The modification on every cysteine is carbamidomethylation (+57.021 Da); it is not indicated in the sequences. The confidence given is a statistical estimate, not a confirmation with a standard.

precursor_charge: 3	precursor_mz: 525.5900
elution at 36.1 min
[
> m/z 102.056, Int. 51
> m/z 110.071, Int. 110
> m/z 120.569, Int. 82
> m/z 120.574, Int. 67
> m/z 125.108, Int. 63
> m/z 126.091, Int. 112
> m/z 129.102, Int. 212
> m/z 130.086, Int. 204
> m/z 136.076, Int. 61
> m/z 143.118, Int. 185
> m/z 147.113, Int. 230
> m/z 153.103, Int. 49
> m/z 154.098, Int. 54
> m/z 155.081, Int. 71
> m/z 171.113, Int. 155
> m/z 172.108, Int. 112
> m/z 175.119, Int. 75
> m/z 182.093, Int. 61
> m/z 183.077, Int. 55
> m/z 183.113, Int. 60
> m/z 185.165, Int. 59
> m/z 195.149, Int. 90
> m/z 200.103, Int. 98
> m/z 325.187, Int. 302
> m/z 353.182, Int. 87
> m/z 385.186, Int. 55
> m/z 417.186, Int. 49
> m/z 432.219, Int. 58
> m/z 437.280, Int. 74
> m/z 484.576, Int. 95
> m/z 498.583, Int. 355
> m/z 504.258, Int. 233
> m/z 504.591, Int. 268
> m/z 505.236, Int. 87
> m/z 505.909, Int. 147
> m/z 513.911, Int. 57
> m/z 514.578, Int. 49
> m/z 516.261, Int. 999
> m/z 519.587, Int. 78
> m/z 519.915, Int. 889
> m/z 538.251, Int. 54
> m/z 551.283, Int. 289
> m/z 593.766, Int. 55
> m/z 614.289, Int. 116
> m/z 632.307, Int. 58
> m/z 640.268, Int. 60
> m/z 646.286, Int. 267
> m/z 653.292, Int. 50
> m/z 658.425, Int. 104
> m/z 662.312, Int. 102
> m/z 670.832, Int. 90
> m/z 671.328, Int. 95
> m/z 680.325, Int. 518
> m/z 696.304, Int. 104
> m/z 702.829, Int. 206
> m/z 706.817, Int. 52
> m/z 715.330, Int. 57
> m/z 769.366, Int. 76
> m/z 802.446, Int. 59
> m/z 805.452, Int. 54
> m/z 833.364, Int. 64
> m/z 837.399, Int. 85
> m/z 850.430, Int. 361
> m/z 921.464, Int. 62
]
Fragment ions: y1 (147.113) | y5 (696.304) | y6 (833.364) | y6^2 (417.186) | y8^2 (538.251) | y10^2 (646.286) | y11^2 (702.829) | b1 (171.113) | b9^2 (593.766) | y1-18 (129.102) | y1-17 (130.086) | y5-64 (632.307) | y6-64 (769.366) | y6-64^2 (385.186) | y10-64^2 (614.289) | y11-64^2 (670.832) | b8-17^2 (505.236) | a1 (143.118) | precursor-64^3 (504.258) | precursor-18^3 (519.587) | precursor-17^3 (519.915) | immonium E (102.056) | immonium H (110.071) | precursor-64^3 iso1 (504.591) | y11-64^2 iso1 (671.328)
Top hit: [Acetyl]-KLSELEHM[Oxidation]CLEK
Assignment confidence: leaning, 80%
Runners-up: K[Acetyl]LSELEHM[Oxidation]CLEK (doubtful, 10%)
Protein: Chromosome condensation protein dpy-27 (dpy-27, P48996); Location: 952-963; Organism: Caenorhabditis elegans

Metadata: The sample material stems from Caenorhabditis elegans. Experimental condition: treatment: BS3 cross-linking; dose: 0.5 mM BS3; extract: in-gel trypsin digest of cross-linked bands. Protease: trypsin. Instrument | Orbitrap Ascend.